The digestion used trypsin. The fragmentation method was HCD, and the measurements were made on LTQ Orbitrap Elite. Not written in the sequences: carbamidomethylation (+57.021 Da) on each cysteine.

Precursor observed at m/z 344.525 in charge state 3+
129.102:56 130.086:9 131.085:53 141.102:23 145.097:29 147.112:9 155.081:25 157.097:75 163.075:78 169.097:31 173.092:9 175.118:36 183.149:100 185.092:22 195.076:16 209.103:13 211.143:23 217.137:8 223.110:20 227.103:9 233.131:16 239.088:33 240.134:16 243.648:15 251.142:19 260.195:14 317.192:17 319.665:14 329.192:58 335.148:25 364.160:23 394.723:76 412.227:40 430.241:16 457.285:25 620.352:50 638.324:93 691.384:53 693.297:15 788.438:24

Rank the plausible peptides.
ATAPAYKPGR [0.99]

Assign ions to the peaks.
a2 145.10; b2-H2O 155.08; b2 173.09; y1 175.12; internal APA 240.13; y3 329.19; y7++ 394.72; y8++ 430.24; y4 457.29; y5 620.35; y6 691.38; y7 788.44

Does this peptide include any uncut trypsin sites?
Count: 0.

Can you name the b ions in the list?
b2.